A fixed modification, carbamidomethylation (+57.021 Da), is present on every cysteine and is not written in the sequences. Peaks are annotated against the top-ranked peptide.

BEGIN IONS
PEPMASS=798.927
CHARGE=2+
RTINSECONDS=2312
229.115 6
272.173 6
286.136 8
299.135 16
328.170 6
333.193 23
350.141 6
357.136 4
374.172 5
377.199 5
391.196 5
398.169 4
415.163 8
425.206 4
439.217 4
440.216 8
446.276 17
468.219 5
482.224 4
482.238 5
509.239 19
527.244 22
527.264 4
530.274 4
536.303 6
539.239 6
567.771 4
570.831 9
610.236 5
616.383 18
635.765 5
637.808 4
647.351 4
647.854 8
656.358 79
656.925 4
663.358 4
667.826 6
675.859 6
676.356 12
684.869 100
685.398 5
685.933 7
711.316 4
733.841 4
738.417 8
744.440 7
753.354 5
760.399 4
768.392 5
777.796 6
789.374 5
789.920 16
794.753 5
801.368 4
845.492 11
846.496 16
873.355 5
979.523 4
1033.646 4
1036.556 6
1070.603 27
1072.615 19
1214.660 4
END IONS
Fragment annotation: 333.193 -> y2; 446.276 -> y3; 616.383 -> y5; 744.440 -> y6; 845.492 -> y7; 1070.603 -> y9; 1214.660 -> y11; 656.358 -> y12(2+); 684.869 -> y13(2+); 229.115 -> b2; 286.136 -> b3; 440.216 -> b5; 527.244 -> b6; 647.351 -> y12-H2O(2+); 647.854 -> y12-NH3(2+); 675.859 -> y13-H2O(2+); 676.356 -> y13-NH3(2+); 509.239 -> b6-H2O; 789.920 -> precursor-H2O(2+); 299.135 -> int(GPGS)
Assignment: DLGPGSPQTQGIIWK
Confidence in the match: 99%
Other contenders: -
Modifications: none | Molecular formula: C72H113N19O22 | Monoisotopic mass: 1595.8308 Da | Share of listed intensity explained: 62% | Residues whose order the peaks leave open: D1-L2, P7-Q8, G11-I12, W14-K15

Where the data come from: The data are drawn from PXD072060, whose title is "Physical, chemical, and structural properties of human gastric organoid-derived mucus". Species in the dataset: Homo sapiens and Sus scrofa domesticus. The peptides result from digestion with trypsin. Instrument for these spectra: Bruker Daltonics timsTOF series.